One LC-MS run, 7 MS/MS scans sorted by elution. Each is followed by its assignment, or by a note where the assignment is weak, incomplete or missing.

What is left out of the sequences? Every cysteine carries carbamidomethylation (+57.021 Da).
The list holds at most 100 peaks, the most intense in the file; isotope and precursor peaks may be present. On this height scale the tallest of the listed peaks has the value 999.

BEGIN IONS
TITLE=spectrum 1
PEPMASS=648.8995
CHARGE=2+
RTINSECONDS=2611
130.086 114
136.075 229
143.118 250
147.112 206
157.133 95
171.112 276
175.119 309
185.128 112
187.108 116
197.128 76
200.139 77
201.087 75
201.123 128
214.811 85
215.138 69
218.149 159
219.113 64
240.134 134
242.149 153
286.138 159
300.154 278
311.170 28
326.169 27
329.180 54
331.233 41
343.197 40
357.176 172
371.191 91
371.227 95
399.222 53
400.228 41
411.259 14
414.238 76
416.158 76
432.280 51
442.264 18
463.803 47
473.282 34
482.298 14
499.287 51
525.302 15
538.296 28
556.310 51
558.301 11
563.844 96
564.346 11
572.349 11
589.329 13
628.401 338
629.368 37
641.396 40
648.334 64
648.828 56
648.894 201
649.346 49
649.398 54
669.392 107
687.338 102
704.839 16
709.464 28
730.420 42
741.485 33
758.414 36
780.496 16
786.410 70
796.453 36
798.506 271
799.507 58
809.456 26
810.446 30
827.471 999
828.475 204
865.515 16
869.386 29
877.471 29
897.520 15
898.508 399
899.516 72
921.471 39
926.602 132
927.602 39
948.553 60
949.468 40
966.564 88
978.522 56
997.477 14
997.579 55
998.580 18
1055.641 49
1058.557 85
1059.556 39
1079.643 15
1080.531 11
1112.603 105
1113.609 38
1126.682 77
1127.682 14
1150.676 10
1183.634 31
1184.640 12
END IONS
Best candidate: unknown

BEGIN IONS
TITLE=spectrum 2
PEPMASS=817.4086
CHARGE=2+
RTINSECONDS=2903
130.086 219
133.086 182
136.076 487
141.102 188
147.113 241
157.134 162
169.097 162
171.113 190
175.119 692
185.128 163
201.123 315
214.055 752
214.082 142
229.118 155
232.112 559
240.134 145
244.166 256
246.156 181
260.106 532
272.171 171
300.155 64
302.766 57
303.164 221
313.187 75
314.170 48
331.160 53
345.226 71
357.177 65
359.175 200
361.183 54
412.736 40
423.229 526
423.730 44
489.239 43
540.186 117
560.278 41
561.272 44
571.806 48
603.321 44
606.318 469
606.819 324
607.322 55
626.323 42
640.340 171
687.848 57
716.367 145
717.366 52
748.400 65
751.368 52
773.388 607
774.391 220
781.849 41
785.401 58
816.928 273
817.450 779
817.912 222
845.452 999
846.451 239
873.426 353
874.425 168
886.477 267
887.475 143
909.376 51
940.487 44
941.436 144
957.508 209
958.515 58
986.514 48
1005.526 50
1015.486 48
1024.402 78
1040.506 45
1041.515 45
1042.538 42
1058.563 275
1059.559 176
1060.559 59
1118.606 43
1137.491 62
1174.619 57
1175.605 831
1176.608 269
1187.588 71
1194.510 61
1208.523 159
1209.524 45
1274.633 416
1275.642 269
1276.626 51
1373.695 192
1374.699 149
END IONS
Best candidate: CVVSETAIGGVAEANR with an M+1 precursor (very strong)
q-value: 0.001
Matched peaks: 175.119 -> y1, 232.112 -> a2, 260.106 -> b2, 300.155 -> VAE internal, 357.177 -> GVAE internal, 359.175 -> b3, 489.239 -> y4, 560.278 -> y5, 716.367 -> y7, 717.366 -> y7 13C, 773.388 -> y8, 774.391 -> y8 13C, 886.477 -> y9, 887.475 -> y9 13C, 940.487 -> y10-NH3, 957.508 -> y10, 958.515 -> y10 13C, 1058.563 -> y11, 1059.559 -> y11 13C, 1060.559 -> y11 13C2, 1187.588 -> y12, 1274.633 -> y13, 1275.642 -> y13 13C, 1373.695 -> y14, 1374.699 -> y14 13C

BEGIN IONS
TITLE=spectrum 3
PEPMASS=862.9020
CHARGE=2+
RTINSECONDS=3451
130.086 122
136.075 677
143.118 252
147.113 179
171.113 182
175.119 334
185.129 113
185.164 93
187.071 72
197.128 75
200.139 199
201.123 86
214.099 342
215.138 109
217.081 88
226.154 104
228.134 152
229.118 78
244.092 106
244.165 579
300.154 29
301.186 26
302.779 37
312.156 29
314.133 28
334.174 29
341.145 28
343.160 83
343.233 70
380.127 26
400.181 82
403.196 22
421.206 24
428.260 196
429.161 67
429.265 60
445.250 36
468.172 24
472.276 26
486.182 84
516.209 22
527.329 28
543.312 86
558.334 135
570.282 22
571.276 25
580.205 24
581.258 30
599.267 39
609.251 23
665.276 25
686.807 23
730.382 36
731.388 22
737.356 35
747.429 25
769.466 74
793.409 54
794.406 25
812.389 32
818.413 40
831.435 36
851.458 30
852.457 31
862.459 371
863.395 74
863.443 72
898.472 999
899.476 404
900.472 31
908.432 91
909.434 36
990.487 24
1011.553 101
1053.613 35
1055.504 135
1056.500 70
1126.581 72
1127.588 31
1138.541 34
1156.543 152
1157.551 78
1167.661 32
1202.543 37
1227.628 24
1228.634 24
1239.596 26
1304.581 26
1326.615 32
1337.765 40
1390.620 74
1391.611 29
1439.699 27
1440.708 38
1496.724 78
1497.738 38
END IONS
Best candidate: AVYSM[Oxidation]TFDSYAEVPK with an M+1 precursor (very strong)
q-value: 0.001
Matched peaks: 130.086 -> y1-NH3, 136.075 -> Imm-Y, 143.118 -> a2, 147.113 -> y1, 171.113 -> b2, 226.154 -> y2-H2O, 244.165 -> y2, 300.154 -> AEV internal, 334.174 -> b3, 343.233 -> y3, 403.196 -> b4-H2O, 421.206 -> b4, 472.276 -> y4, 543.312 -> y5, 686.807 -> y12-H2O++, 793.409 -> y7, 794.406 -> y7 13C, 908.432 -> y8, 909.434 -> y8 13C, 1055.504 -> y9, 1056.500 -> y9 13C, 1138.541 -> y10-H2O, 1156.543 -> y10, 1157.551 -> y10 13C, 1326.615 -> y12-CH4SO, 1390.620 -> y12

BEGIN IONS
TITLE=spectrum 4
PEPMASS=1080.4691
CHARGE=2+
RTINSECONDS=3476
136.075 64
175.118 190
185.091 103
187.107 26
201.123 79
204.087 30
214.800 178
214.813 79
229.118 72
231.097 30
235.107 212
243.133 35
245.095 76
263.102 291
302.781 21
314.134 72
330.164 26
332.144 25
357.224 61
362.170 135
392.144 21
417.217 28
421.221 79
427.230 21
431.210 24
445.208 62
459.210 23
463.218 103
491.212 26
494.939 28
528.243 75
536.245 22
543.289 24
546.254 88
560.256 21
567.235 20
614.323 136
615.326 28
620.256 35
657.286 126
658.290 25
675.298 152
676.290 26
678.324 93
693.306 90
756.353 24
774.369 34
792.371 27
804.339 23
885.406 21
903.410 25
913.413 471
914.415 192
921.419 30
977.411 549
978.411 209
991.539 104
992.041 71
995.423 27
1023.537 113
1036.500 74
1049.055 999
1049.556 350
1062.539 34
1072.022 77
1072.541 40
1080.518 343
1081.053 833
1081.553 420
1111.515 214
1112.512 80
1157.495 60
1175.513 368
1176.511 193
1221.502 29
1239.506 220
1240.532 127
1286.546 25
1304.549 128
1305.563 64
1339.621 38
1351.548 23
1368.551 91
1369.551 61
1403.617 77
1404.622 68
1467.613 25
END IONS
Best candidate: DFVTTEVEPM[Dioxidation]WDAADVM[Oxidation]R (moderate) / DFVTTEVEPMW[Dioxidation]DAADVM[Oxidation]R (very weak)
The site of the modification is ambiguous.
Matched peaks, assuming the first: 175.118 -> y1, 235.107 -> a2, 245.095 -> b2-H2O, 263.102 -> b2, 314.134 -> TTE-H2O internal, 330.164 -> TEV internal, 332.144 -> TTE internal, 357.224 -> y3-CH4SO, 362.170 -> b3, 421.221 -> y3, 431.210 -> VTTE internal, 445.208 -> b4-H2O, 459.210 -> TEVE internal, 463.218 -> b4, 536.245 -> y4, 543.289 -> y5-CH4SO, 546.254 -> b5-H2O, 614.323 -> y6-CH4SO, 615.326 -> y6-CH4SO 13C, 620.256 -> y10++, 675.298 -> b6-H2O, 678.324 -> y6, 693.306 -> b6, 774.369 -> b7-H2O, 792.371 -> b7, 903.410 -> b8-H2O, 921.419 -> b8, 1175.513 -> y10-CH4SO, 1176.511 -> y10-CH4SO 13C, 1221.502 -> y10-H2O, 1239.506 -> y10, 1304.549 -> y11-CH4SO, 1305.563 -> y11-CH4SO 13C, 1368.551 -> y11, 1369.551 -> y11 13C, 1403.617 -> y12-CH4SO, 1404.622 -> y12-CH4SO 13C, 1467.613 -> y12

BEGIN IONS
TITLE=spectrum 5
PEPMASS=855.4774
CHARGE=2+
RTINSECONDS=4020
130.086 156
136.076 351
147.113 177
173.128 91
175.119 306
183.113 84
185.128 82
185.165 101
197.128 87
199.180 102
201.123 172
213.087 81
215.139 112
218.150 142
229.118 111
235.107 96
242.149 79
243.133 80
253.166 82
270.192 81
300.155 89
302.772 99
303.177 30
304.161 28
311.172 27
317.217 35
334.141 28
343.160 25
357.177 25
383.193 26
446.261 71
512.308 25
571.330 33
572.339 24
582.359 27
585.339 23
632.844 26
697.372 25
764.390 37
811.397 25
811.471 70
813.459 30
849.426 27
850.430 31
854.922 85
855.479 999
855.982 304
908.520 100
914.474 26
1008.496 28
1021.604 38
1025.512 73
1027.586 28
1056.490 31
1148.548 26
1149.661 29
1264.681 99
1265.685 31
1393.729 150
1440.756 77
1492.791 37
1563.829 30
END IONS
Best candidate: LRPEILGEIQN[Deamidated]EVAK (strong)
Mass error: +2.5 ppm
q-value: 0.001
Matched peaks: 130.086 -> y1-NH3, 147.113 -> y1, 201.123 -> y2-NH3, 218.150 -> y2, 253.166 -> b2-NH3, 270.192 -> b2, 300.155 -> LGE internal, 317.217 -> y3, 357.177 -> IQN[Deamidated] internal, 446.261 -> y4, 632.844 -> b11++, 697.372 -> b12++, 855.479 -> parent++, 855.982 -> parent++ 13C, 908.520 -> b8, 1021.604 -> b9, 1149.661 -> b10, 1264.681 -> b11, 1265.685 -> b11 13C, 1393.729 -> b12, 1440.756 -> y13, 1492.791 -> b13, 1563.829 -> b14

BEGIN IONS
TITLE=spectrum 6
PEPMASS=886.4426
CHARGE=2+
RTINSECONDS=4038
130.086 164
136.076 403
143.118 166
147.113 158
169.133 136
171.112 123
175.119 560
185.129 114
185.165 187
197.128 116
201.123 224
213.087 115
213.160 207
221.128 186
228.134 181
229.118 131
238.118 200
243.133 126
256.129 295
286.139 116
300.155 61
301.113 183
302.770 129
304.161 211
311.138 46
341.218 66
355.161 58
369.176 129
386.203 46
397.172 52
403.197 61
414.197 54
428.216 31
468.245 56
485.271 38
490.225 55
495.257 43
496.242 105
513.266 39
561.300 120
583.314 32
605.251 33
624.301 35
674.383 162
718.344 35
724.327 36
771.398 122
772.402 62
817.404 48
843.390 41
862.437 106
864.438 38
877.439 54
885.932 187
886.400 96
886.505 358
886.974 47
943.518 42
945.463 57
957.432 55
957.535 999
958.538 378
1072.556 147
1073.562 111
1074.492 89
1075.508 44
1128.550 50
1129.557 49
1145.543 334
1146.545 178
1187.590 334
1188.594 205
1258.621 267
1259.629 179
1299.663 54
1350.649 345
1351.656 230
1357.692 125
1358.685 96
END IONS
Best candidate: QGDIVIAEQVIDADER with an M+1 precursor (strong)
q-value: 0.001
Matched peaks: 175.119 -> y1, 286.139 -> GDI internal, 300.155 -> IDA internal, 301.113 -> b3, 304.161 -> y2, 341.218 -> QVI internal, 386.203 -> a4, 397.172 -> b4-NH3, 414.197 -> b4, 428.216 -> AEQV internal, 485.271 -> a5, 490.225 -> y4, 495.257 -> b5-H2O, 496.242 -> b5-NH3, 513.266 -> b5, 605.251 -> y5, 817.404 -> y7, 877.439 -> parent-NH3++, 945.463 -> y8, 1145.543 -> y10, 1146.545 -> y10 13C, 1258.621 -> y11, 1259.629 -> y11 13C, 1357.692 -> y12, 1358.685 -> y12 13C

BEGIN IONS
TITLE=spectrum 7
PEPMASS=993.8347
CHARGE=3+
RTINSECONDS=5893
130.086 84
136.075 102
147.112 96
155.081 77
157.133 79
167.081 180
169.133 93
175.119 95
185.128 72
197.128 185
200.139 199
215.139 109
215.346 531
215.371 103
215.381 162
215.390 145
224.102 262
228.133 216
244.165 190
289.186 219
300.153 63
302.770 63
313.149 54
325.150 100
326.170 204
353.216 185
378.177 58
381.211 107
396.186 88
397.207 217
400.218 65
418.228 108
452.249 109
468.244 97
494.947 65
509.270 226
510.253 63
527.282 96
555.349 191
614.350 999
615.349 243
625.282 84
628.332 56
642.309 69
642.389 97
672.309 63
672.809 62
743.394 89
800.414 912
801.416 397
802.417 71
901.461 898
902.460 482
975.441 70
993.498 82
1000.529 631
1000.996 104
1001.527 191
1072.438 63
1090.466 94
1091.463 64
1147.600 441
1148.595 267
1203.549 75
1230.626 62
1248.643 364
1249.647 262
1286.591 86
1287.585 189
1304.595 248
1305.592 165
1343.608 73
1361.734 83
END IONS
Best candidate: QVGLEDFADDLTGPSALTFVTGEPVEAAK with an M+2 precursor (very strong)
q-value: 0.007
Matched peaks: 130.086 -> y1-NH3, 147.112 -> y1, 155.081 -> GP internal, 157.133 -> AL-CO internal, 169.133 -> PV-CO internal, 185.128 -> AL internal, 197.128 -> PV internal, 200.139 -> a2, 215.139 -> LT internal, 228.133 -> b2, 289.186 -> y3, 300.153 -> GLE internal, 313.149 -> GPSA internal, 326.170 -> EPV internal, 381.211 -> b4-NH3, 397.207 -> PVEA internal, 400.218 -> y4-H2O, 418.228 -> y4, 468.244 -> PVEAA internal, 509.270 -> b5-H2O, 510.253 -> b5-NH3, 527.282 -> b5, 614.350 -> y6, 615.349 -> y6 13C, 625.282 -> b6-NH3, 642.309 -> b6, 743.394 -> y7, 800.414 -> y8, 801.416 -> y8 13C, 802.417 -> y8 13C2, 901.461 -> y9, 902.460 -> y9 13C, 975.441 -> b9, 1000.529 -> y10, 1001.527 -> y10 13C, 1090.466 -> b10, 1091.463 -> b10 13C, 1147.600 -> y11, 1148.595 -> y11 13C, 1203.549 -> b11, 1230.626 -> y12-H2O, 1248.643 -> y12, 1249.647 -> y12 13C, 1286.591 -> b12-H2O, 1287.585 -> b12-NH3, 1304.595 -> b12, 1305.592 -> b12 13C, 1343.608 -> b13-H2O, 1361.734 -> y13

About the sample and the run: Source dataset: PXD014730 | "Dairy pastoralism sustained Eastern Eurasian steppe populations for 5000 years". Protease: trypsin. Note that the instrument was Q Exactive.